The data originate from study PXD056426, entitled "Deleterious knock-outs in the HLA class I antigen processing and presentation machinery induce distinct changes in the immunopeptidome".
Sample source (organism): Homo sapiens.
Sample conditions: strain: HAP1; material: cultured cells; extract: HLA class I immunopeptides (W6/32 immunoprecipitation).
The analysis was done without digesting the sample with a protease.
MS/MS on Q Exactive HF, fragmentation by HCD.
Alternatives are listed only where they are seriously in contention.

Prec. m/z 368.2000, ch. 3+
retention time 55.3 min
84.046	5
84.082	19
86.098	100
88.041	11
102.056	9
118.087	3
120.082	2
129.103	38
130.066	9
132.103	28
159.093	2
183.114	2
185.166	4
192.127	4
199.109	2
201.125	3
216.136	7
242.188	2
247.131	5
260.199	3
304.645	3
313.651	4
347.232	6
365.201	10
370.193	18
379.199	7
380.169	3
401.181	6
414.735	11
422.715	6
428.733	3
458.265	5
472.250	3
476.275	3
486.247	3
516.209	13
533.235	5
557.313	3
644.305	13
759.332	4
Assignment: REDDKIVDL [99%]
PTMs: none
Elemental formula: C46H79N13O18
Error: +10.5 ppm
Intensity explained: 64%
Explained peaks: E-H2O immonium = 84.046, K-NH3 immonium = 84.082, L/I immonium = 86.098, D immonium = 88.041, E immonium = 102.056, y1 = 132.103, int(KI) = 242.188, y2 = 247.131, b5-H2O²⁺ = 313.651, b6-H2O²⁺ = 370.193, b6²⁺ = 379.199, b3 = 401.181, b7²⁺ = 428.733, int(DDKI) = 472.250, b8²⁺ = 486.247, b4 = 516.209, b5 = 644.305